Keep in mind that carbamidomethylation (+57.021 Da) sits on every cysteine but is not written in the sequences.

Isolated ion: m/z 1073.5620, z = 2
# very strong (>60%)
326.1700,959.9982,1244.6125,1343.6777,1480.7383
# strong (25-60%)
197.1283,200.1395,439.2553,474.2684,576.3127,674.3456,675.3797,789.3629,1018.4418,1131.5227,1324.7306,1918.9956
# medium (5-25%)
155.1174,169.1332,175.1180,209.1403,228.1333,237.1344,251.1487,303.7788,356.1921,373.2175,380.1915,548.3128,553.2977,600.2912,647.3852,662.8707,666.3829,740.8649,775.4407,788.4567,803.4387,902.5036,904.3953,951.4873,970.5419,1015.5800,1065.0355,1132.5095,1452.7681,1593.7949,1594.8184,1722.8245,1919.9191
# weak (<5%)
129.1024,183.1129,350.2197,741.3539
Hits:
1. NIPVELHVLLNDDAETPTR [almost certain]
Molecular formula: C93H152N26O32
Error: +1.3 ppm
Intensity explained: 84%
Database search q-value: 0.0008
Source protein: Glutaredoxin 2 (grxB, P0AC61)
Protein's organism: Escherichia coli
Neutral mass: 2145.109 Da
Fragment matches:
mz,ion
169.1332,int(PV-CO)
175.1180,y1+
197.1283,int(PV)
200.1395,a2+
209.1403,int(HV-CO)
228.1333,b2+
237.1344,int(HV)
251.1487,int(LH)
326.1700,int(PVE)
350.2197,int(LHV)
356.1921,y3-NH3+
373.2175,y3+
380.1915,int(ELH)
439.2553,int(IPVE)
474.2684,y4+
553.2977,b5+
576.3127,int(PVELH)
666.3829,b6+
674.3456,y6+
675.3797,int(PVELHV)
740.8649,y13++
775.4407,a7+
789.3629,y7+
803.4387,b7+
902.5036,b8+
904.3953,y8+
951.4873,y17-NH3++
959.9982,y17++
1015.5800,b9+
1018.4418,y9+
1065.0355,parent-NH3++
1131.5227,y10+
1244.6125,y11+
1343.6777,y12+
1480.7383,y13+
1593.7949,y14+
1918.9956,y17+

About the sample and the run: The origin of the sample is Escherichia coli. Conditions of this sample: strain: JW0336 (Keio collection, lacI deletion); material: affinity-purified Pdu microcompartments; treatment: L-arabinose induction; dose: 0.4% L-arabinose; time: 1 h induction; medium: M9 minimal medium with 0.2% glucose; extract: SDS-PAGE gel band tryptic digest; method: nanoLC C18, solariX XR FT-ICR, HCD MS/MS. Proteolysis: trypsin. How were the ions fragmented? By HCD.